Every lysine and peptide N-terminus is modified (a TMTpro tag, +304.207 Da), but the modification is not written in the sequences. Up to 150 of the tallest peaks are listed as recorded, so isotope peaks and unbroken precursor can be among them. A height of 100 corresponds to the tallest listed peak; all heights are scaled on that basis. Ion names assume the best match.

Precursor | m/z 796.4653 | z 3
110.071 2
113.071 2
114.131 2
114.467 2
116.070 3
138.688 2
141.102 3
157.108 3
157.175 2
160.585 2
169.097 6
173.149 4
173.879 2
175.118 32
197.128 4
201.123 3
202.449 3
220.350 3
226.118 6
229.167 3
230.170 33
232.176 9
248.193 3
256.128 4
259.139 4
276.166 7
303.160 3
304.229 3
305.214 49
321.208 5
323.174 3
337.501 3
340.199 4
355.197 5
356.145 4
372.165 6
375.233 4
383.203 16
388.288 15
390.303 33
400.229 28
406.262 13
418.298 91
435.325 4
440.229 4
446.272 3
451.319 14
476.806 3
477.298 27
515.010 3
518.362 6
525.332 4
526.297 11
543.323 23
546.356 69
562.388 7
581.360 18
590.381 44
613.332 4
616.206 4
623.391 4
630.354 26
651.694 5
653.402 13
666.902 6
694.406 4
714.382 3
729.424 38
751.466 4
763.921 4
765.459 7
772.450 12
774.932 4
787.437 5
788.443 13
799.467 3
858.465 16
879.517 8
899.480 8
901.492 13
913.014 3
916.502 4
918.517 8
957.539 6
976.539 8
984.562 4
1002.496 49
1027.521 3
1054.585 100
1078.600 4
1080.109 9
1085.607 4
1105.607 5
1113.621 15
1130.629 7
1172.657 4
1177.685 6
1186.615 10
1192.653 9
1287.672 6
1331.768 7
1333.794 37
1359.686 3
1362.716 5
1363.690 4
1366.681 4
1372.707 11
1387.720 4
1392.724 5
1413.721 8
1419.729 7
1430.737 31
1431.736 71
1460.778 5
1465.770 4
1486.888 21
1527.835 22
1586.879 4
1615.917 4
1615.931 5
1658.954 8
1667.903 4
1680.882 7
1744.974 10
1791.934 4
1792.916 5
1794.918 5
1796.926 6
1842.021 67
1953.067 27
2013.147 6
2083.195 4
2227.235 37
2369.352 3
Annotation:
175.118	y1 +R
276.166	y2 +T
375.233	y3 +V
446.272	y4 +A
543.323	y5 +P
630.354	y6 +S
729.424	y7 +V
858.465	y8 +E
957.539	y9 +V
1054.585	y10 +P
1486.888	y11 +K
1615.931	y12 +E
1744.974	y13 +E
1842.021	y14 +P
418.298	b1 +I
546.356	b2 +Q
772.450	b4 +PE
901.492	b5 +E
1333.794	b6 +K
765.459	b8(2+) +PV
1658.954	b9 +E
879.517	b10(2+) +V
2013.147	b13 +SPA
157.108	y1-H2O
259.139	y2-NH3
526.297	y5-NH3
613.332	y6-NH3
799.467	y12-H2O(2+)
1953.067	y15-NH3
976.539	y15-H2O(2+)
390.303	a1
518.362	a2
141.102	PA-CO internal
169.097	PA internal
197.128	PV internal
201.123	VT internal
226.118	QP internal
256.128	SPA internal
355.197	VSPA internal
356.145	PEE internal
788.443	PEEK internal
984.562	PEEKPV internal
305.214	whole tag
Best hit: IQPEEKPVEVSPAVTR
Match confidence: confident
Not ruled out: none
PTMs: only the fixed ones; Theoretical neutral mass: 2386.3717 Da; Matched intensity: 51%; Bonds covered: 15 of 15; Source protein: Spartin (Spart, Q8R1X6); Position in protein: 464-479; Species: Mus musculus

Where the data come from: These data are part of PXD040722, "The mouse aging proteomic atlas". The biological source of the sample is Mus musculus. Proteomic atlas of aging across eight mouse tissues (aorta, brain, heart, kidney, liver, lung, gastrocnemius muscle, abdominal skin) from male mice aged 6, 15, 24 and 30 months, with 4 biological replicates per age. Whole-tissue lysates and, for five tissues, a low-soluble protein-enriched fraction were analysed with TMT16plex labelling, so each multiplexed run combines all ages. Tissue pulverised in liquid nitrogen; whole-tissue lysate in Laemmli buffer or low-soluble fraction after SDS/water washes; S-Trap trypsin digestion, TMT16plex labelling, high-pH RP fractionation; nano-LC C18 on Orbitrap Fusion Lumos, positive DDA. Experimental condition: strain: C57BL/6J; genotype: wild type; mixed in run: ages 6, 15, 24 and 30 months. enzyme=trypsin. The measurements were made on Orbitrap Fusion Lumos.